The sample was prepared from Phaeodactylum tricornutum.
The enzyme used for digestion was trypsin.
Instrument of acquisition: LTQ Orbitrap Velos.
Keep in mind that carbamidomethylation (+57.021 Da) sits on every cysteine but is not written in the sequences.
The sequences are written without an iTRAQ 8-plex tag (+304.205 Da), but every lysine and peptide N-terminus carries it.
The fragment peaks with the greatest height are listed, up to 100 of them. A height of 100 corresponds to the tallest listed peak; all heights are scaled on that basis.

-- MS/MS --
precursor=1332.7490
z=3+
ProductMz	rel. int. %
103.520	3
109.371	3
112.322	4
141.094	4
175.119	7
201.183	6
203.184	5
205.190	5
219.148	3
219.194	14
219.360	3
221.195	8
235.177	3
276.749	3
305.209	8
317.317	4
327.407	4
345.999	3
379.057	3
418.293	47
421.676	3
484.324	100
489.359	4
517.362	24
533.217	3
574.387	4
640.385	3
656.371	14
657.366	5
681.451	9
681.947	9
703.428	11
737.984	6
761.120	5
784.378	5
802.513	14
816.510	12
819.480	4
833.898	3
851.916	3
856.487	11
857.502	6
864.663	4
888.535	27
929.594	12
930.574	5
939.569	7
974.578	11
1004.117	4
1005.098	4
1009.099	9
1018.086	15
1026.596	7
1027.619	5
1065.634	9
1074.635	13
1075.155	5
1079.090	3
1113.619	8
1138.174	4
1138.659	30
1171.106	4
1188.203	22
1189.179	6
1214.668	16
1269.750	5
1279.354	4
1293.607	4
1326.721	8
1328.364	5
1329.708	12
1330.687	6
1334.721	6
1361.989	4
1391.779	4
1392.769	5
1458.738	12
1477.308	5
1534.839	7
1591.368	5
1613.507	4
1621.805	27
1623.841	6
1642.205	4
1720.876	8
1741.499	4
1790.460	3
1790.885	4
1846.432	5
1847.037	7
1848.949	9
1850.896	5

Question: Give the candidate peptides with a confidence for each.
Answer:
- LVGEIIKLEGDTASIQVYEDTSGLTVGDPVLR (prob. 90%)

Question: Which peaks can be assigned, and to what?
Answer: y1 (175.119) | b1 (418.293) | y4 (484.324) | b2 (517.362) | b3 (574.387) | y6 (656.371) | b7 2+ (681.451) | b7 2+ M+1 (681.947) | b4 (703.428) | b8 2+ (737.984) | b9 2+ (802.513) | b5 (816.510) | y8 (856.487) | b11 2+ (888.535) | b6 (929.594) | b13 2+ (974.578) | b14-H2O 2+ (1009.099) | b14 2+ (1018.086) | y10 (1026.596) | b15-H2O 2+ (1065.634) | b15 2+ (1074.635) | y11 (1113.619) | b16 2+ (1138.659) | b17 2+ (1188.203) | y12 (1214.668) | b18 2+ (1269.750) | precursor-H2O 3+ (1326.721) | y13 (1329.708) | b20 2+ (1391.779) | y14 (1458.738) | b22-NH3 2+ (1477.308) | y15 (1621.805) | y16 (1720.876) | y17 (1848.949)

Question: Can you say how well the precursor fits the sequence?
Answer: Theoretical m/z 1332.7382; mass error +8.1 ppm.

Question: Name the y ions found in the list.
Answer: y1, y4, y6, y8, y10, y11, y12, y13, y14, y15, y16 and y17.